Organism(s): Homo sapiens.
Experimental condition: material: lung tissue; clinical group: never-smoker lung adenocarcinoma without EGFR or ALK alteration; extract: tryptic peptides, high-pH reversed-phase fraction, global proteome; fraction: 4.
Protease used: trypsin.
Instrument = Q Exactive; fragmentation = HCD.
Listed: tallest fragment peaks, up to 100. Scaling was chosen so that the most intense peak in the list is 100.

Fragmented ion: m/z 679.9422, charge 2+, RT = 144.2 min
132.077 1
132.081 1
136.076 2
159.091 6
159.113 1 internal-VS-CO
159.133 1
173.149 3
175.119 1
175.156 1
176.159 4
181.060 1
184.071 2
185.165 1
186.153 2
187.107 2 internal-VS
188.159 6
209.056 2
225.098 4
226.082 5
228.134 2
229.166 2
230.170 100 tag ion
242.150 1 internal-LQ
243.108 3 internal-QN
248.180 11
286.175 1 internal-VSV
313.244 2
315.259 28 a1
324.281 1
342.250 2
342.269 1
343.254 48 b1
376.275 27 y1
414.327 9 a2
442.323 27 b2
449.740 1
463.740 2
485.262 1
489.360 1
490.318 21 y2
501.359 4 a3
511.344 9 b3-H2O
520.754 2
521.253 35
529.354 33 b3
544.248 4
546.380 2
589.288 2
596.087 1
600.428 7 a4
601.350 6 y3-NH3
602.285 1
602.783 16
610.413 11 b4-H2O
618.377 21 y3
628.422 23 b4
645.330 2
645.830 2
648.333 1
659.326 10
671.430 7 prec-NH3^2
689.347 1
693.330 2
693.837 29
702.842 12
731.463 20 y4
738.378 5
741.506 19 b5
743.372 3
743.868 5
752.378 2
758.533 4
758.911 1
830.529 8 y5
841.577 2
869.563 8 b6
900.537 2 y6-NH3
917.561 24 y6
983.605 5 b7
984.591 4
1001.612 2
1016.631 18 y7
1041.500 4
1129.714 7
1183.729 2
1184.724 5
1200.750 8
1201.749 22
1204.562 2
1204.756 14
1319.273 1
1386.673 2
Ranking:
* [TMT6plex]-LVSVLQNK[TMT6plex]	0.99
PTMs: a TMT 6/10/11-plex tag on the N-terminus and a TMT 6/10/11-plex tag on K8 | Chemical formula: C56[13C]8H113N13[15N]2O16 | Calculated mass: 1357.8699 Da | Error: -0.0 ppm | Matched intensity: 63% | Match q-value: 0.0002 | Organism: Homo sapiens